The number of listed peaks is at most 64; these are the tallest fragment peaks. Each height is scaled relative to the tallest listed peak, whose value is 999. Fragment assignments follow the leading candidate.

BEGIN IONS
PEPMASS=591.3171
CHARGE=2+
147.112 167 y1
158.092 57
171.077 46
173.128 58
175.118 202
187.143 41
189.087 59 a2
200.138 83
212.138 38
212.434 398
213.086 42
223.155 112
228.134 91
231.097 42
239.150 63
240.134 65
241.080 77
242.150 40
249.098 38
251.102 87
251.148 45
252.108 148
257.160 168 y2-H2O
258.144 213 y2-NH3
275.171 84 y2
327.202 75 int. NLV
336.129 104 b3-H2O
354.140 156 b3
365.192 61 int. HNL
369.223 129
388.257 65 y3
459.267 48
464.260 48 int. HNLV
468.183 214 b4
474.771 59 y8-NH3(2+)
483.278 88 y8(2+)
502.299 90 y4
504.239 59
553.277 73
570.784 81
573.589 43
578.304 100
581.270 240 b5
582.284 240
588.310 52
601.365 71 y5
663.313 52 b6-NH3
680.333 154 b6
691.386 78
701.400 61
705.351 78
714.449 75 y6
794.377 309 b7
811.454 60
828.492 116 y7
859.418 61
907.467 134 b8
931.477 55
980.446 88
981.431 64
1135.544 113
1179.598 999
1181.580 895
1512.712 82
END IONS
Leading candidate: SEHNLVNIQK, 99%
Calculated monoisotopic mass: 1180.6200 Da
Error: -0.3 ppm
Protein match: SAGA-associated factor 29 (SGF29, Q96ES7)
Taxon: Homo sapiens

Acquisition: organism=Homo sapiens. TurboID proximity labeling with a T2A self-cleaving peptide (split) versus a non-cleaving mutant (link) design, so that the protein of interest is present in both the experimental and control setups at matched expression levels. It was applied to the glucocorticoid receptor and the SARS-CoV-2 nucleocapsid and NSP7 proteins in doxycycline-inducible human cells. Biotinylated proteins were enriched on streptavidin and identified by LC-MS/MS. Recorded for this sample: material: cells; extract: streptavidin pull-down of biotinylated proteins. Cleaved with trypsin. Run on Q Exactive HF. Note that fragments of known charge are reported as if singly charged.